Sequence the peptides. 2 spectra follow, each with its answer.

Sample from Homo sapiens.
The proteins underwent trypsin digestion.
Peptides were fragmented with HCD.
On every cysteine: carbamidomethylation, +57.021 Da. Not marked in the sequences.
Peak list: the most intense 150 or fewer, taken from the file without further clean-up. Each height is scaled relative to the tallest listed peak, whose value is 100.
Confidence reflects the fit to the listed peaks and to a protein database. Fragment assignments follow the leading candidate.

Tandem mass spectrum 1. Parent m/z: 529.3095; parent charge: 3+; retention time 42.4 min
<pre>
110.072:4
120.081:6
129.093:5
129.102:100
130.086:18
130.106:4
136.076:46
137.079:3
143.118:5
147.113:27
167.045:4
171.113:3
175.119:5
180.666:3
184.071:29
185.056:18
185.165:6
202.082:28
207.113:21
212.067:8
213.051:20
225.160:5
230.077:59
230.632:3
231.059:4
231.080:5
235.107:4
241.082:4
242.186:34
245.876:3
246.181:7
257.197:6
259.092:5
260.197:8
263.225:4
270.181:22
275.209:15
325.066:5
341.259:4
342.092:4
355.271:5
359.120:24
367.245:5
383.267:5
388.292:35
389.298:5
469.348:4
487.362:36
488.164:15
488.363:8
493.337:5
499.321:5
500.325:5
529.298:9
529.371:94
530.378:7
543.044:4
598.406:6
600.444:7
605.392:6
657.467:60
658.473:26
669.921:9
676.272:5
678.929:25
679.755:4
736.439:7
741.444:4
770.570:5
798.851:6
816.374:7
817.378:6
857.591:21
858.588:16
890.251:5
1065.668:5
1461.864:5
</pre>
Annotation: 147.113 y1; 275.209 y2; 388.292 y3; 487.362 y4; 600.444 y5; 657.467 y6; 857.591 y8; 493.337 y9 2+; 678.929 y12 2+; 736.439 y13 2+; 230.077 b2; 359.120 b3; 488.164 b4; 816.374 b7; 129.102 y1-H2O; 130.086 y1-NH3; 257.197 y2-H2O; 469.348 y4-H2O; 669.921 y12-H2O 2+; 212.067 b2-H2O; 213.051 b2-NH3; 342.092 b3-NH3; 202.082 a2; 143.118 int LG-CO; 171.113 int LG; 241.082 int EE-H2O; 242.186 int IK; 259.092 int EE; 270.181 int GLV; 383.267 int LGLV; 130.106 y1-H2O iso1; 231.080 b2 iso1; 389.298 y3 iso1; 488.363 y4 iso1; 658.473 y6 iso1; 817.378 b7 iso1; 858.588 y8 iso1
Best hit: NDEEIKSLGLVLKK
Posterior probability: 0.99
Chemical formula: C70H124N18O23 | Calculated monoisotopic mass: 1584.9087 Da | Protein's organism: Homo sapiens | Observed mass: 1584.907 Da

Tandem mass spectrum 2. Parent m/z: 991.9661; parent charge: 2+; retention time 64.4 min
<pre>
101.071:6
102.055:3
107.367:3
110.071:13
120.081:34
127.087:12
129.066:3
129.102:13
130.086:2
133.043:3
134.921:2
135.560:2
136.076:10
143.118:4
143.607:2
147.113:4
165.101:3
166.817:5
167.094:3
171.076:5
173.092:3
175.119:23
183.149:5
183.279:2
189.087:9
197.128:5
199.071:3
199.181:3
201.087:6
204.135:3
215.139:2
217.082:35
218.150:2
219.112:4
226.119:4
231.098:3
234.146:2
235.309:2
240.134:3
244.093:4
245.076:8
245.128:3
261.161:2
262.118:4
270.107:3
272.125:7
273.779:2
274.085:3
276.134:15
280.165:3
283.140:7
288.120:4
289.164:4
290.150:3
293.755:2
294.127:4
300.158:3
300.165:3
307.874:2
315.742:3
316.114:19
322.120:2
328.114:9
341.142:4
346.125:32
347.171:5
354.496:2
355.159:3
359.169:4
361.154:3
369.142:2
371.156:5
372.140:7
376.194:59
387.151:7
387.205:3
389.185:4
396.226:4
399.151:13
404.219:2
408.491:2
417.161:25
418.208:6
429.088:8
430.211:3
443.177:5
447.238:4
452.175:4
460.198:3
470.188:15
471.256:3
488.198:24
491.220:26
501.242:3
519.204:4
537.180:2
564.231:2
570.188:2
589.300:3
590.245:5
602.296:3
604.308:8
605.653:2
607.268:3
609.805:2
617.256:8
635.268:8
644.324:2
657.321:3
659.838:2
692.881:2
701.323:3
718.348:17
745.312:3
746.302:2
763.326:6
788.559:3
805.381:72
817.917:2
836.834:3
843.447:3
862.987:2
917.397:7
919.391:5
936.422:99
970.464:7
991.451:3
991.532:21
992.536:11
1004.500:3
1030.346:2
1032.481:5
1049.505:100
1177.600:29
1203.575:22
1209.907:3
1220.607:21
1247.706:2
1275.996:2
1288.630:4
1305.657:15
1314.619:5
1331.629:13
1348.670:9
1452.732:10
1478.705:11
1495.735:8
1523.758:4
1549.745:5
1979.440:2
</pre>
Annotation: 175.119 y1; 289.164 y2; 376.194 y3; 491.220 y4; 604.308 y5; 718.348 y6; 805.381 y7; 936.422 y8; 1049.505 y9; 1220.607 y10; 1348.670 y11; 1495.735 y12; 217.082 b2; 346.125 b3; 417.161 b4; 488.198 b5; 635.268 b6; 763.326 b7; 359.169 y3-NH3; 701.323 y6-NH3; 919.391 y8-NH3; 460.198 y8-NH3 2+; 1032.481 y9-NH3; 1203.575 y10-NH3; 602.296 y10-NH3 2+; 1331.629 y11-NH3; 1478.705 y12-NH3; 1549.745 y13-NH3; 199.071 b2-H2O; 328.114 b3-H2O; 399.151 b4-H2O; 470.188 b5-H2O; 617.256 b6-H2O; 745.312 b7-H2O; 746.302 b7-NH3; 917.397 b8-NH3; 189.087 a2; 607.268 a6; 173.092 int EA-CO; 201.087 int EA; 219.112 int AF; 245.076 int DE; 272.125 int EAA; 276.134 int FQ; 290.150 int AAF; 300.165 int QK(carb); 316.114 int DEA; 347.171 int AFQ; 387.151 int DEAA; 418.208 int AAFQ; 447.238 int FQK(carb); 101.071 imm Q; 102.055 imm E; 120.081 imm F
Best hit: TDEAAFQK(carb)LMSNLDSNR
Posterior probability: 0.99
Chemical formula: C81H131N25O31S | Calculated monoisotopic mass: 1981.9164 Da | Protein's organism: Homo sapiens | Observed mass: 1981.918 Da